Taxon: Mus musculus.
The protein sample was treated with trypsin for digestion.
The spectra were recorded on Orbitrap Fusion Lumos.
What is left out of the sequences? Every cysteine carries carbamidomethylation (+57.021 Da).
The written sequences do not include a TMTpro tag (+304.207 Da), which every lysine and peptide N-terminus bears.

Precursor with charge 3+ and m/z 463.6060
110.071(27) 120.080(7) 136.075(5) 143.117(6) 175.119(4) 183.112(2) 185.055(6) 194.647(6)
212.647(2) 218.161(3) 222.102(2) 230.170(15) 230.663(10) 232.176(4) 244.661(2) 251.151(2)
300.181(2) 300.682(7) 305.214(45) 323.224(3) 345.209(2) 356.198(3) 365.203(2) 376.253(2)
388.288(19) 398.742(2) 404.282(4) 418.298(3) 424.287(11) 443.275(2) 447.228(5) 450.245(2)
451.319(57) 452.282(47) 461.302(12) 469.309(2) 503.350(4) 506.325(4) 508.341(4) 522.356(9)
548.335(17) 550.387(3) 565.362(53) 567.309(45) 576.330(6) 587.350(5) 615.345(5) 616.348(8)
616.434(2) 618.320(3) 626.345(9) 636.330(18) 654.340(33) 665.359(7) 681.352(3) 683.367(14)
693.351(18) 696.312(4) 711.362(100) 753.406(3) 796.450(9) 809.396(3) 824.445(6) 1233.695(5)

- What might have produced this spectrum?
  1. FDSGLNK	99%

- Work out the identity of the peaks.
  120.080: immonium F | 305.214: intact tag | 424.287: a1 | 451.319: y1 | 452.282: b1 | 548.335: y2-17 | 565.362: y2 | 567.309: b2 | 626.345: a3 | 636.330: b3-18 | 654.340: b3 | 683.367: a4 | 693.351: b4-18 | 711.362: b4 | 796.450: a5 | 824.445: b5

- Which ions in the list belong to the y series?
  y1 and y2.

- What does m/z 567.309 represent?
  Assignment for m/z 567.309: b2, i.e. the first 2 residues (FD), charge 1+.

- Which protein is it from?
  Sodium/potassium-transporting ATPase subunit beta-3 (Atp1b3, P97370), residues 236 to 242.